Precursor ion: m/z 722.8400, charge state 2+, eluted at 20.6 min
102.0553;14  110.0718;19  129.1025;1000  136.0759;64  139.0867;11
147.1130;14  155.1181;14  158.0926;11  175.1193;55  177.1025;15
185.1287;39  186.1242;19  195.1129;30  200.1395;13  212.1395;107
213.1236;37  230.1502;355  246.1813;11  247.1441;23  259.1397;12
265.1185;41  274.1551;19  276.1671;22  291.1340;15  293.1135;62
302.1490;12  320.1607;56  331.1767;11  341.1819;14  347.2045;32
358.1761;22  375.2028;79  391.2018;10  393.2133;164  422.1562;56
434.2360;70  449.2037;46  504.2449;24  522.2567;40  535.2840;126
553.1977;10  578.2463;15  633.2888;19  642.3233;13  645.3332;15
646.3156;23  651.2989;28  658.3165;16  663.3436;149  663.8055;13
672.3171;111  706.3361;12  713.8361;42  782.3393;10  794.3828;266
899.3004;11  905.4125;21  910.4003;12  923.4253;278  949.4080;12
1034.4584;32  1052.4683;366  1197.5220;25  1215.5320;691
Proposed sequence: TKYEEMQTSATR, probability 0.99
Error: -0.7 ppm
Intensity explained: 70%
Bond coverage: 11 of 11
Observed mass: 1443.665 Da
Identified fragments:
102.0553	imm(E)
136.0759	imm(Y)
158.0926	y1-NH3
175.1193	y1
212.1395	b2-H2O
213.1236	b2-NH3
230.1502	b2
259.1397	y2-NH3
265.1185	int(YE-CO)
276.1671	y2
293.1135	int(YE)
347.2045	y3
375.2028	b3-H2O
393.2133	b3
422.1562	int(YEE)
434.2360	y4
504.2449	b4-H2O
522.2567	b4
535.2840	y5
553.1977	int(YEEM)
633.2888	b5-H2O
645.3332	y6-H2O
646.3156	y6-NH3
651.2989	b5
663.3436	y6
663.8055	y11-NH3++
672.3171	y11++
713.8361	precursor-H2O++
782.3393	b6
794.3828	y7
905.4125	y8-H2O
910.4003	b7
923.4253	y8
1034.4584	y9-H2O
1052.4683	y9
1197.5220	y10-H2O
1215.5320	y10

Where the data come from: Derived from Sparus aurata. Label-free shotgun proteomics of gilthead seabream liver to characterise the hepatic stress response. Three separate trials (overcrowding, repeated net handling with air exposure, and hypoxia) each compared a control group with a challenged group in triplicate tanks, with two fish sampled per tank. The sample: material: liver; trial: net handling; time: 45 days. The proteins underwent trypsin digestion. Mass spectrometer: Q Exactive.